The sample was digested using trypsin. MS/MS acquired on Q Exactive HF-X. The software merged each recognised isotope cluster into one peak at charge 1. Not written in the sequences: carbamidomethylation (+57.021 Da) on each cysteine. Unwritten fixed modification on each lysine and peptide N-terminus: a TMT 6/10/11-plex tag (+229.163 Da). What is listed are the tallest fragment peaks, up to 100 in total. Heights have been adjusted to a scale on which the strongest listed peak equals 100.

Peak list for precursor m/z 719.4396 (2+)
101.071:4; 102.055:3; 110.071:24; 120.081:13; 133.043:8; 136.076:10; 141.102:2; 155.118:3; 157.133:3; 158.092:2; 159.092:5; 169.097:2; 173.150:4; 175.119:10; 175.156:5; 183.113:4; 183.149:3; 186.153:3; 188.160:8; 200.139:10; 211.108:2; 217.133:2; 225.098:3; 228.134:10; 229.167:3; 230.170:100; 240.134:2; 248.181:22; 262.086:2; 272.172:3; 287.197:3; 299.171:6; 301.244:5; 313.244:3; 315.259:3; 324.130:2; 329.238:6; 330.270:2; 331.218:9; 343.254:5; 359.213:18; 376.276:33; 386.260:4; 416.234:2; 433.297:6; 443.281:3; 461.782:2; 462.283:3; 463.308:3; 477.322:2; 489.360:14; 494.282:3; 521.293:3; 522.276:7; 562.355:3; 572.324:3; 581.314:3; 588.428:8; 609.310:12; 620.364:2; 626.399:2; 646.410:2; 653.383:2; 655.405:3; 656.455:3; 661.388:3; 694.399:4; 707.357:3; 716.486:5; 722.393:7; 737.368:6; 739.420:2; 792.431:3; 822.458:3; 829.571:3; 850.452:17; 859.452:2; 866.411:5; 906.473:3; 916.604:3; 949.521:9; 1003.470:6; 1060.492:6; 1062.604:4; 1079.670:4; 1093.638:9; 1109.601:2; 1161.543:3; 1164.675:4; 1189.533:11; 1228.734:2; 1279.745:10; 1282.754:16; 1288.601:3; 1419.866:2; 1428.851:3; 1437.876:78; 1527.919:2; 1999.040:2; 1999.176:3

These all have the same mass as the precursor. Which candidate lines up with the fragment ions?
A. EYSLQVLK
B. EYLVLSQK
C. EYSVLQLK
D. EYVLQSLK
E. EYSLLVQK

Choice A, EYSLQVLK. b and y ions matched: 14 for A, 6 for B, 10 for C, 8 for D and 10 for E.

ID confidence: high, 99%
Annotation: 101.071 is imm Q | 102.055 is imm E | 136.076 is imm Y | 230.170 is tag ion | 331.218 is a(1) | 359.213 is b(1) | 376.276 is y(1) | 489.360 is y(2) | 494.282 is a(2) | 522.276 is b(2) | 581.314 is a(3) | 588.428 is y(3) | 609.310 is b(3) | 694.399 is a(4) | 716.486 is y(4) | 722.393 is b(4) | 822.458 is a(5) | 829.571 is y(5) | 850.452 is b(5) | 916.604 is y(6) | 949.521 is b(6) | 1062.604 is b(7) | 1079.670 is y(7) | 1437.876 is parent